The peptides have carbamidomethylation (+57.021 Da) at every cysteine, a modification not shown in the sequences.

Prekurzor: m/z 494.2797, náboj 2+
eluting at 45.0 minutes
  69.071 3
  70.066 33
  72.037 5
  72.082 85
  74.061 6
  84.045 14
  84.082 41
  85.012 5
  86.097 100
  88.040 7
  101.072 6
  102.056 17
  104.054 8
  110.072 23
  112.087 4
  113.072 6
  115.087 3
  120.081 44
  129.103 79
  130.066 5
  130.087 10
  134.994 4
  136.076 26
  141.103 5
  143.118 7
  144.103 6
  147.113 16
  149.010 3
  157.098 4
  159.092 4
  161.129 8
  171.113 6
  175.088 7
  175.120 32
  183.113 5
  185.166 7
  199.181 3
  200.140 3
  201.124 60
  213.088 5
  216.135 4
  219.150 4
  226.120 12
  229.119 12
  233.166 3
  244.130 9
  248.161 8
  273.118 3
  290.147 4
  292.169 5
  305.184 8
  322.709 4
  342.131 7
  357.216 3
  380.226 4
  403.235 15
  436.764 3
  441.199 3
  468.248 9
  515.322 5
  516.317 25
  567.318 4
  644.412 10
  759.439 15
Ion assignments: y1 at 175.120, y2 at 290.147, y3 at 403.235, y4 at 516.317, y5 at 644.412, y5++ at 322.709, y6 at 759.439, y6++ at 380.226, y7++ at 436.764, b2 at 229.119, y2-NH3 at 273.118, b5-H2O at 567.318, a1 at 88.040, a2 at 201.124, int(LDK) at 357.216, imm K-NH3 at 84.082, imm L/I at 86.097, imm R-NH3 at 112.087
First choice: DLDKILDR
Estimated probability: 0.99
Mods: none; Monoisotopic mass: 986.5397 Da; Precursor mass error: +5.2 ppm; Matched intensity: 39%; Backbone bonds with an ion: 7 of 7; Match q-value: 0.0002; Precursor neutral mass: 986.545 Da; Order taken from the database: none

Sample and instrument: Organisms in this study: Candidatus Kuenenia stuttgartensis and Candidatus Brocadia sapporoensis. Experimental condition: material: enrichment culture biomass. Proteins were proteolysed with trypsin. Fragmentation by HCD; spectra measured on Q Exactive.